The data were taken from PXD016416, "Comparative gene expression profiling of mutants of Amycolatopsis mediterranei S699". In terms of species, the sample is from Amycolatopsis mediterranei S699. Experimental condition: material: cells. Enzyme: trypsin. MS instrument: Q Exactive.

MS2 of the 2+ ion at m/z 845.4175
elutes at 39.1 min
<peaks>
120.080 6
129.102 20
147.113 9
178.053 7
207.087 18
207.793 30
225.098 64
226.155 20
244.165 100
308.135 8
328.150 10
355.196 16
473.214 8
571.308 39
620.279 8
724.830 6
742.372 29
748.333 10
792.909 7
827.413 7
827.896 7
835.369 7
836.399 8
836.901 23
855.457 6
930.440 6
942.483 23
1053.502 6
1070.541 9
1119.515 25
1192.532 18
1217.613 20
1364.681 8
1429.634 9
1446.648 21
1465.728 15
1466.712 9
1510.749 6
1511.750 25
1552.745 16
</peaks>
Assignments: 147.11 = y1 +K, 244.17 = y2 +P, 571.31 = y5 +PTE, 742.37 = y7 +GN, 855.46 = y8 +I, 942.48 = y9 +S, 1070.54 = y10 +Q, 1217.61 = y11 +F, 1364.68 = y12 +F, 1465.73 = y13 +T, 1552.75 = y14 +S, 225.10 = b2 +HS, 473.21 = b4 +TF, 620.28 = b5 +F, 748.33 = b6 +Q, 835.37 = b7 +S, 1119.52 = b10 +IGN, 1446.65 = b13 +PTE, 129.10 = y1-H2O, 226.16 = y2-H2O, 355.20 = y3-H2O, 1053.50 = y10-NH3, 207.09 = b2-H2O, 308.14 = b3-H2O, 930.44 = b8-H2O, 1429.63 = b13-NH3, 836.40 = precursor-H2O^2, 836.90 = precursor-NH3^2, 328.15 = int(PTE), 120.08 = imm. F
Assignment: HSTFFQSIGNPTEPK, probability 99%
Modifications: none
Calculated monoisotopic mass: 1688.8158 Da
Error: +2.7 ppm
Share of listed intensity explained: 82%
Bond coverage: 11 of 14
From protein: glycerophosphodiester phosphodiesterase (RAM_46605, A0A9R0UEA7)
Protein positions: 191-205
Residues the ladder does not order: G9-N10, P11-E13